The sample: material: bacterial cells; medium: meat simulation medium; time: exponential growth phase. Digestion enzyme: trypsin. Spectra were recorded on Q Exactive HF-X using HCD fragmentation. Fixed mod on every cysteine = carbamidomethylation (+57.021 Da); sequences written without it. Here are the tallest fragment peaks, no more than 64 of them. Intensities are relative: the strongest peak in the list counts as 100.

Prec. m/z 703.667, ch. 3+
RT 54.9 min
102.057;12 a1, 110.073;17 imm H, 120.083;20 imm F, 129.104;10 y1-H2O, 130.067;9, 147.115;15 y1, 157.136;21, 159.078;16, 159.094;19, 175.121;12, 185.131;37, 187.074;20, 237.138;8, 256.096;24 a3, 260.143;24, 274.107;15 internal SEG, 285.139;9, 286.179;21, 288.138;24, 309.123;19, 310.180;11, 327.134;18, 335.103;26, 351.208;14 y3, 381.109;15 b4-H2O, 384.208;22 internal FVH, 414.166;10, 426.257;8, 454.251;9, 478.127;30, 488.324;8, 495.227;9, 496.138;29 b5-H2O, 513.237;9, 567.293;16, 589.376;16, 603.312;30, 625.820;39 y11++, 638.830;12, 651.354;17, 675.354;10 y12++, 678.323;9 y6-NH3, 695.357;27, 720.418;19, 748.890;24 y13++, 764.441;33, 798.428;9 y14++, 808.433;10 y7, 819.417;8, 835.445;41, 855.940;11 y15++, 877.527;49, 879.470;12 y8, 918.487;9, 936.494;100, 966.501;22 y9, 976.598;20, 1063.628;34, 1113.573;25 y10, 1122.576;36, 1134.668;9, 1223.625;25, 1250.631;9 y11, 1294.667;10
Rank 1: EN[Ammonia-loss]GDDVFVHFSAIQSEGFK
Posterior probability: 70%
Next best: none of these [30%]
Precursor neutral mass: 2107.979 Da